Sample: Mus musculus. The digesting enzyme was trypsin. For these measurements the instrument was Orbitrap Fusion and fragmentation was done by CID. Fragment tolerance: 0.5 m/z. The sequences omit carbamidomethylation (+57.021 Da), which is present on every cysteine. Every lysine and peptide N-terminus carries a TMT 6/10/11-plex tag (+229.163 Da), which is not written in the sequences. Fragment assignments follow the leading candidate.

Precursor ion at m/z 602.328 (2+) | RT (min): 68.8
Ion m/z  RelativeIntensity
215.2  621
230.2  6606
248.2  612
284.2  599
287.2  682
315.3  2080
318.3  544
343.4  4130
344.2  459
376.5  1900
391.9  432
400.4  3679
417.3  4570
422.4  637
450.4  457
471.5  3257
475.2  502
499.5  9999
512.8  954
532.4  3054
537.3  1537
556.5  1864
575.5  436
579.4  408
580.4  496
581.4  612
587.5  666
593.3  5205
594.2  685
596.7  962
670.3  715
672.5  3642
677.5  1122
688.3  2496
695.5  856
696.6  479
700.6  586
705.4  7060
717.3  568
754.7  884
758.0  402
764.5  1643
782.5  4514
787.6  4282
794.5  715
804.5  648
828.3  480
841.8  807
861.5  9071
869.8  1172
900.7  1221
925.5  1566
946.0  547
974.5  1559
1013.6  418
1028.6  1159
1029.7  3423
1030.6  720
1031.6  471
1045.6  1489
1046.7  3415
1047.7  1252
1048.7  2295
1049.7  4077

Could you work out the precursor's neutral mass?
Multiplying (m/z − 1.00728) by 2 gives a neutral mass of 1202.641 Da.

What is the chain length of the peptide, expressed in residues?
Peptide length = 8 residues.

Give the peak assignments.
705.4 [y5], 804.5 [y6 +V], 861.5 [y7 +G], 343.4 [b1 +I], 400.4 [b2 +G], 499.5 [b3 +V], 782.5 [b5 +PW], 1029.7 [b7 +SC], 688.3 [y5-NH3], 764.5 [b5-H2O], 315.3 [a1], 471.5 [a3], 593.3 [parent-H2O^2], 1030.6 [b7 isotope]

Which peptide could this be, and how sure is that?
IGVPWSCR
Estimated confidence: near certain

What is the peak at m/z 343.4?
The peak at m/z 343.4 is b1: the first residue (I), charge 1+.